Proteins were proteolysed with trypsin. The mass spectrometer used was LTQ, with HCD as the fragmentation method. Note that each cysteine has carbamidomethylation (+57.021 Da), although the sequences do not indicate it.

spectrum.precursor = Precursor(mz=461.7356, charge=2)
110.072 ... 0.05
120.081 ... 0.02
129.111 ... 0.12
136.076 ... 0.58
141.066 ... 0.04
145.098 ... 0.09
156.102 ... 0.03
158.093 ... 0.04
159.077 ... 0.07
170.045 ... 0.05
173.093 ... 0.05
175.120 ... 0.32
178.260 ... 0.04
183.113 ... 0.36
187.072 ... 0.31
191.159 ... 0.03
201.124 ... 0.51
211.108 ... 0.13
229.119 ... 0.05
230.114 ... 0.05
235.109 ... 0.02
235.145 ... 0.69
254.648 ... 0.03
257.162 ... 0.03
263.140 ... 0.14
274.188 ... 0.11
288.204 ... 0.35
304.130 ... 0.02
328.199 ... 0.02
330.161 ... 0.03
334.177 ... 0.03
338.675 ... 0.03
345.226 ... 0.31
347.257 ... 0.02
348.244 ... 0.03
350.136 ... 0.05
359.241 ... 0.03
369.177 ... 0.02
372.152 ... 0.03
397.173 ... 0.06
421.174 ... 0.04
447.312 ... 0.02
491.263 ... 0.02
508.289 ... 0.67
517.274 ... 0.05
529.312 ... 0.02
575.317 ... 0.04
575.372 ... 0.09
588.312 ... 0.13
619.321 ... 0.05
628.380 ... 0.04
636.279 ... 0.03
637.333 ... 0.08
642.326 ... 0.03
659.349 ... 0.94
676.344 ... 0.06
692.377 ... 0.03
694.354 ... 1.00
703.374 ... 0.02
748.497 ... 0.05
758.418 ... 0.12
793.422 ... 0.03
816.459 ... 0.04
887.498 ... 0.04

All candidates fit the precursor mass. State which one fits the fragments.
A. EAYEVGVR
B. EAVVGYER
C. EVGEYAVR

EVGEYAVR (C).

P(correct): 0.99
Peak annotations: 175.120: y1+; 274.188: y2+; 345.226: y3+; 508.289: y4+; 254.648: y4++; 637.333: y5+; 694.354: y6+; 793.422: y7+; 229.119: b2+; 158.093: y1-NH3+; 257.162: y2-NH3+; 328.199: y3-NH3+; 491.263: y4-NH3+; 619.321: y5-H2O+; 676.344: y6-H2O+; 338.675: y6-H2O++; 211.108: b2-H2O+; 397.173: b4-H2O+; 201.124: a2+; 159.077: internal GE-CO; 187.072: internal GE; 235.109: internal YA; 334.177: internal YAV; 350.136: internal GEY; 421.174: internal GEYA; 136.076: Y immonium